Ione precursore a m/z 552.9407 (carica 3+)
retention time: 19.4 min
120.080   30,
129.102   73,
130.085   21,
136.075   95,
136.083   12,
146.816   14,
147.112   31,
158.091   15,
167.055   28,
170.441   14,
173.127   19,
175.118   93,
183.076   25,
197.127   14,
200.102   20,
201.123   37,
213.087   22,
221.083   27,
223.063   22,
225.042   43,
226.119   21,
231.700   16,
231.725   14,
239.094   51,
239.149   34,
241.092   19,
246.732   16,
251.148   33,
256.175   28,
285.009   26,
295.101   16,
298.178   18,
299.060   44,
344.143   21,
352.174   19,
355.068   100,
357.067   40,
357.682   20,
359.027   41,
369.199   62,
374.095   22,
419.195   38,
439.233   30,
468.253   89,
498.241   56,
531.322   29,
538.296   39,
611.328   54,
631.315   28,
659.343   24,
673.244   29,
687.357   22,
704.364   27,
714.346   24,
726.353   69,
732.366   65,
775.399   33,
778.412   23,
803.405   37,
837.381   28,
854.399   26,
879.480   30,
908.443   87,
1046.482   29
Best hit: VRPDYTAQDLEHGR
Certainty: high, 99%
Competing matches: nothing close
Mods: none; Formula: C70H109N23O24; Matched intensity: 45%; Bonds covered: 10 of 13; Neutral mass: 1655.800 Da; Order not shown by the fragments: V1-R2, P3-D4, H12-G13
Assignments:
- 120.080: b2-NH3++
- 136.075: Y immonium
- 158.091: y1-NH3
- 175.118: y1
- 200.102: int. AQ
- 213.087: int. PD
- 226.119: b4-NH3++
- 239.149: b2-NH3
- 256.175: b2
- 352.174: y3-NH3
- 357.682: b6-H2O++
- 369.199: y3
- 419.195: y7-NH3++
- 468.253: b4
- 498.241: y4
- 611.328: y5
- 631.315: b5
- 714.346: b6-H2O
- 726.353: y6
- 732.366: b6
- 803.405: b7
- 837.381: y7-NH3
- 854.399: y7
- 1046.482: b9

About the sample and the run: In terms of species, the sample is from Canis lupus familiaris. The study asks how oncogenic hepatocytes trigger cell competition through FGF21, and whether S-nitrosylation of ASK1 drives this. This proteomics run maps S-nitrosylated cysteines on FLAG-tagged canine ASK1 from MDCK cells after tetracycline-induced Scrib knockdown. Recorded for this sample: strain: MDCK; material: cells; genotype: FLAG-tagged ASK1 stable expression with tetracycline-inducible Scrib shRNA; extract: biotin switch, anti-FLAG immunoprecipitation of ASK1, trypsin digest. Peptides were generated by digestion with trypsin. Recorded on Q Exactive.